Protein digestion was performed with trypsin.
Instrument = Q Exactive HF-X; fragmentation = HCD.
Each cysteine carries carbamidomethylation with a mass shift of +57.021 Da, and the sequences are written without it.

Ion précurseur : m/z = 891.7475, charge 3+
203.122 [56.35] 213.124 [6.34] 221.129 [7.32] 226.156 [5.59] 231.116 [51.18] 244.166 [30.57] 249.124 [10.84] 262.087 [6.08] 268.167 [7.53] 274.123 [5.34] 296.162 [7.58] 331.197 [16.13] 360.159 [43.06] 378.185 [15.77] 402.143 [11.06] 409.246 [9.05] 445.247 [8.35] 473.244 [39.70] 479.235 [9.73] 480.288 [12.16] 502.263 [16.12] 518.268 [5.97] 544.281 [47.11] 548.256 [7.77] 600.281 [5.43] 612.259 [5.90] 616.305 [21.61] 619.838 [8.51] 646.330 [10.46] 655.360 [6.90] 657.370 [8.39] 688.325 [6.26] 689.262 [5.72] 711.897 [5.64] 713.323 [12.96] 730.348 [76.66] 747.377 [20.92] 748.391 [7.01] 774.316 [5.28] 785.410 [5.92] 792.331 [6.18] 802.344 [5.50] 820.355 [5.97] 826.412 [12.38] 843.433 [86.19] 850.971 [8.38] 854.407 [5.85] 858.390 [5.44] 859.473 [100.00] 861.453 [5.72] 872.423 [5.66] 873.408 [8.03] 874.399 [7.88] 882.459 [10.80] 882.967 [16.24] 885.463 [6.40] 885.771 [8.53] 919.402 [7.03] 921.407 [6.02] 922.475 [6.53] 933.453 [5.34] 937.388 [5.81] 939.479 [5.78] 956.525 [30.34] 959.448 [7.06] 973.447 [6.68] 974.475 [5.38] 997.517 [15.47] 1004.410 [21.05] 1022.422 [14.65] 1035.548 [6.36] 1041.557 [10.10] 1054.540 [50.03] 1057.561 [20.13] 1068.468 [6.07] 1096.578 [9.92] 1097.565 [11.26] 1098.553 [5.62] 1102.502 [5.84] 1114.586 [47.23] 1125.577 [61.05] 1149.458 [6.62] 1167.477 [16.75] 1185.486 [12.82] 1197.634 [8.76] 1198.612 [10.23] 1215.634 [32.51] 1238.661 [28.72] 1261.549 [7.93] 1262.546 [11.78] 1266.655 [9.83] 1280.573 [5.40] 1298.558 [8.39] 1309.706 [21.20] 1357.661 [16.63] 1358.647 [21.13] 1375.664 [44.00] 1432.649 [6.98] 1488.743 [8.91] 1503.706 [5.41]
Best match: MVFTSSAD(-18.01)GGSYICTGTLLNNGNSPK (prob. 40%); or MVFTSS(-18.01)ADGGSYICTGTLLNNGNSPK (prob. 15%); or MVFTSSADGGS(-18.01)YICTGTLLNNGNSPK (prob. 15%); or MVFTS(-18.01)SADGGSYICTGTLLNNGNSPK (prob. 10%)
Measured neutral mass: 2672.221 Da
Annotation (best match):
m/z 843.433: y8
m/z 730.348: y7
m/z 203.122: a2
m/z 231.116: b2
m/z 1114.586: y11
m/z 1375.664: y13
m/z 1215.634: y12
m/z 244.166: y2
m/z 956.525: y9
m/z 616.305: y6
m/z 1358.647: y13-NH3
m/z 1004.410: b11-H2O
m/z 1057.561: y10
m/z 1167.477: b12-H2O
m/z 1357.661: y13-H2O
m/z 331.197: y3
m/z 502.263: y5
m/z 378.185: b3
m/z 1022.422: b11
m/z 713.323: y7-NH3
m/z 1185.486: b12
m/z 826.412: y15²⁺
m/z 1097.565: y11-NH3
m/z 249.124: FT internal
m/z 1198.612: y12-NH3
m/z 1096.578: y11-H2O
m/z 479.235: b4
m/z 1488.743: y14
m/z 1197.634: y12-H2O
m/z 1298.558: b13
m/z 445.247: y4
m/z 548.256: b5-H2O
m/z 221.129: FT-CO internal
m/z 262.087: CT internal
m/z 939.479: y9-NH3
m/z 226.156: y2-H2O
m/z 1280.573: b13-H2O
m/z 274.123: IC internal